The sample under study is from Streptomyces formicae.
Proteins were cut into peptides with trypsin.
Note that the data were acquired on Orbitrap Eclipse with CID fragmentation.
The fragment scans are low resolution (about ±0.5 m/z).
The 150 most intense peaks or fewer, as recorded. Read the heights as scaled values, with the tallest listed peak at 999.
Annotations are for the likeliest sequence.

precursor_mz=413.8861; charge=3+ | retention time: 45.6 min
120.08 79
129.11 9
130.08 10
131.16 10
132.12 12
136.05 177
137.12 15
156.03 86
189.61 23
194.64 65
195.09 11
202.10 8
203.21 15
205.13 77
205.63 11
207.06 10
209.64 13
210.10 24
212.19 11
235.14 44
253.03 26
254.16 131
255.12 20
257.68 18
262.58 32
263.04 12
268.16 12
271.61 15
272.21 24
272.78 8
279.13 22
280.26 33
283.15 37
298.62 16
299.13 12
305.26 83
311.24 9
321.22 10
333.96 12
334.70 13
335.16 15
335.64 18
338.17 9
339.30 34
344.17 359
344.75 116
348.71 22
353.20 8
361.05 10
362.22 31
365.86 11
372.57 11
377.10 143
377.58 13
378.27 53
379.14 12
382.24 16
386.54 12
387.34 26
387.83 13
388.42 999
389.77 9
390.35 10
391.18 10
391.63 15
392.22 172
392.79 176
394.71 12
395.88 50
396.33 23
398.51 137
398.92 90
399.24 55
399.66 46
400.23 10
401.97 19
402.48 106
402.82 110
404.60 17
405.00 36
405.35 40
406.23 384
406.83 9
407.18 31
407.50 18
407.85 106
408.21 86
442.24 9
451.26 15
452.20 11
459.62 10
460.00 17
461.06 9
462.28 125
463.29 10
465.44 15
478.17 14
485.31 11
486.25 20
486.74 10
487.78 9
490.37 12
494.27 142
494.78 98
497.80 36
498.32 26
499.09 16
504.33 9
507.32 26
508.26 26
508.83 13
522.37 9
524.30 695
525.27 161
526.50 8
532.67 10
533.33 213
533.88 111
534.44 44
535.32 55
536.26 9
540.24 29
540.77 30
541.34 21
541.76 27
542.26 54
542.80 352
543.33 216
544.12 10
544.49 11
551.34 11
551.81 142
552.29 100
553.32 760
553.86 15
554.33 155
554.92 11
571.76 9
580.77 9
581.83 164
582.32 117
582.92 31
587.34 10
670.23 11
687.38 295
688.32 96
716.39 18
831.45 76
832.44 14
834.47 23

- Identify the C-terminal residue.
  H (histidine).

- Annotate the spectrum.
  m/z 120.08: imm. F
m/z 136.05: imm. Y
m/z 156.03: y1
m/z 235.14: y2-H2O
m/z 253.03: y2
m/z 344.17: y5++
m/z 392.22: y3-NH3
m/z 406.23: b1
m/z 408.21: precursor-H2O+++
m/z 494.27: b5++
m/z 524.30: y4
m/z 533.88: b6-H2O++
m/z 535.32: b2-H2O
m/z 536.26: b2-H2O 13C
m/z 542.80: b6++
m/z 553.32: b2
m/z 687.38: y5
m/z 831.45: b4
m/z 832.44: b4 13C
m/z 834.47: y6

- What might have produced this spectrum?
  [+304.2071]-TFYDRPH, probability 0.99

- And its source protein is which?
  YbjN domain-containing protein (KY5_4245, A0A291QCS2), residues 79 to 85 (not unique: other genes encoding it, 1).

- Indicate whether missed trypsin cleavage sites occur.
  There are none.

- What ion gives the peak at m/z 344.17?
  m/z 344.17: y5++, the last 5 residues (YDRPH), charge 2+.